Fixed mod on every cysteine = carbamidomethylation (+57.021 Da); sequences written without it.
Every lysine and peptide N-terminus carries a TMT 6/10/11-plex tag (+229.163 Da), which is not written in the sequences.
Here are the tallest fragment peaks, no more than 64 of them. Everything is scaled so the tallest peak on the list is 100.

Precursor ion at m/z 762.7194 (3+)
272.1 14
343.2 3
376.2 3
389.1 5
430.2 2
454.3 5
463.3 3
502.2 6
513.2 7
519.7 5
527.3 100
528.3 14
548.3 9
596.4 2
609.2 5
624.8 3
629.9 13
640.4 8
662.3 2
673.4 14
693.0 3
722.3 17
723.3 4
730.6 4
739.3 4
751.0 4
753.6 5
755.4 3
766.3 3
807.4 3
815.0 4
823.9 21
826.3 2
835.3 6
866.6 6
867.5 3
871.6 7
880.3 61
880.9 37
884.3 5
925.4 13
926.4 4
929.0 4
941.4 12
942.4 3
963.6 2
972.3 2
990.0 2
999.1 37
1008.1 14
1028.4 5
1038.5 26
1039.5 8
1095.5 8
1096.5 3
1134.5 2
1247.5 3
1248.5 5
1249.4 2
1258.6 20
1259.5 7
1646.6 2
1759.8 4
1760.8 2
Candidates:
1. GPEPESVIGYSGEDLPSAPR	0.99
PTMs: only the fixed ones | Monoisotopic mass: 2285.1378 Da | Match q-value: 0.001 | Protein match: Isoform 4 of Neurofascin (NFASC, O94856-4) | Position in protein: 810-829 | Taxon: Homo sapiens | Stretches of unproven order: G1-E3, P4-E5, P19-R20
Identified fragments: y2 = 272.1, y3 = 343.2, y4 = 430.2, y5 = 527.3, y6 = 640.4, y7 = 755.4, y8 = 884.3, y9 = 941.4, y10 = 1028.4, y11^2 = 596.4, y12 = 1248.5, y12^2 = 624.8, b3 = 513.2, b5 = 739.3, b6 = 826.3, b7 = 925.4, b8 = 1038.5, b9 = 1095.5, b9^2 = 548.3, b10 = 1258.6, b10^2 = 629.9, b11^2 = 673.4, b13^2 = 766.3, b14 = 1646.6, b14^2 = 823.9, b15 = 1759.8, b15^2 = 880.3, b16^2 = 929.0, b18^2 = 1008.1, b12-18^2 = 693.0, b14-18^2 = 815.0, b15-18^2 = 871.6, b17-18^2 = 963.6, b18-18^2 = 999.1, y5 M+1 = 528.3, b7 M+1 = 926.4, y9 M+1 = 942.4, b8 M+1 = 1039.5, b9 M+1 = 1096.5, y12 M+1 = 1249.4, b10 M+1 = 1259.5, b15 M+1 = 1760.8

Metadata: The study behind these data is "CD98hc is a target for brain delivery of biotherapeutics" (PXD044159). The specimen is from Homo sapiens. Digestion protease: trypsin. Recorded with CID fragmentation (instrument: Orbitrap Fusion). MS2 resolution: low (0.5 m/z tolerance).